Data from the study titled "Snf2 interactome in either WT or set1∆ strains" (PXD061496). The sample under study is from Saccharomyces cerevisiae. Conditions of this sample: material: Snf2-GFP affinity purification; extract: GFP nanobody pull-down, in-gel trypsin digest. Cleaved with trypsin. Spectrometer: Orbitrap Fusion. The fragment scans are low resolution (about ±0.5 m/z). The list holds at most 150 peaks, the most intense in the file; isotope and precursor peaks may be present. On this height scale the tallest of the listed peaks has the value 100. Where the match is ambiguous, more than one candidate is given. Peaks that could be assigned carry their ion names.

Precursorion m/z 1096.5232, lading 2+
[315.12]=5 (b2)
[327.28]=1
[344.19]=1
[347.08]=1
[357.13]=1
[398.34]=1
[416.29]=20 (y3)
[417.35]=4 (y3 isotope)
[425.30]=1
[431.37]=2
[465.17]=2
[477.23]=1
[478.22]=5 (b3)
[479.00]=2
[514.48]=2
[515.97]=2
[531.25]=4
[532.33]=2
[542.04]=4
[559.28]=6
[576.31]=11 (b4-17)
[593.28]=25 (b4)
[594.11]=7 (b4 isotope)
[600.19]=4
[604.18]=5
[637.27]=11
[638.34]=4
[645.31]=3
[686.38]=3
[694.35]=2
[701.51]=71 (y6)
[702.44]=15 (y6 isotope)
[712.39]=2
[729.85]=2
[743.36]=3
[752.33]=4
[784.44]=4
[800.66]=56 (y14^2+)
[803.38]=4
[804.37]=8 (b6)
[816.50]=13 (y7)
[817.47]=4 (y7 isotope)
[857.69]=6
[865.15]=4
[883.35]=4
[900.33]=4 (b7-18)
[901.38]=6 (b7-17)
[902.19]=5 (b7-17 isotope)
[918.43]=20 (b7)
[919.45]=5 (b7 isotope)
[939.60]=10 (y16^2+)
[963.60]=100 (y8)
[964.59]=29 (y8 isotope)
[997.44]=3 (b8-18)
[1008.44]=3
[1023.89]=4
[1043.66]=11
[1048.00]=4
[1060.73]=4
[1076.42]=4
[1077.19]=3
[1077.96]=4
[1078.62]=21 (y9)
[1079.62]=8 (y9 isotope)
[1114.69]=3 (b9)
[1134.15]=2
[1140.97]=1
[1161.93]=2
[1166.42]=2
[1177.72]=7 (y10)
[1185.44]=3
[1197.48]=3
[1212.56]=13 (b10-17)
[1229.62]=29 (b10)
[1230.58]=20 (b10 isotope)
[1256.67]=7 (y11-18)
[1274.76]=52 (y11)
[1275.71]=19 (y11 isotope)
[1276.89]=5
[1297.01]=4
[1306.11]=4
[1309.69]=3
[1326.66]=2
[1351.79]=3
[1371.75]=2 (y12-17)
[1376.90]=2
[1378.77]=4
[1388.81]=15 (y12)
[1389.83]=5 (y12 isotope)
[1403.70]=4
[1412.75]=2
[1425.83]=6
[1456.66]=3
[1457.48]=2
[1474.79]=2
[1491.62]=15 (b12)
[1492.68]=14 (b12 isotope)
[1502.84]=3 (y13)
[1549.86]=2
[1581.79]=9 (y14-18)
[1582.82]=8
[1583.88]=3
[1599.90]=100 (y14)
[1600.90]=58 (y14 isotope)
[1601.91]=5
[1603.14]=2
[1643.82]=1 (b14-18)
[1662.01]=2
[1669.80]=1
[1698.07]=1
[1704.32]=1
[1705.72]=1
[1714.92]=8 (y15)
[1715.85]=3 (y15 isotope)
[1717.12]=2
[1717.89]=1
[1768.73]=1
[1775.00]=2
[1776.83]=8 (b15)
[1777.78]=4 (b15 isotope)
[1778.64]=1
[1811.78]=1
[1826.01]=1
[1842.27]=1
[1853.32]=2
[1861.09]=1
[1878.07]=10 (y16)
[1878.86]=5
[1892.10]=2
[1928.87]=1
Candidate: WQYDPNNPVDFDGLDIKR
Reliability: near certain
Modifications: none
Intensity explained: 78%
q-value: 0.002
Organism: Saccharomyces cerevisiae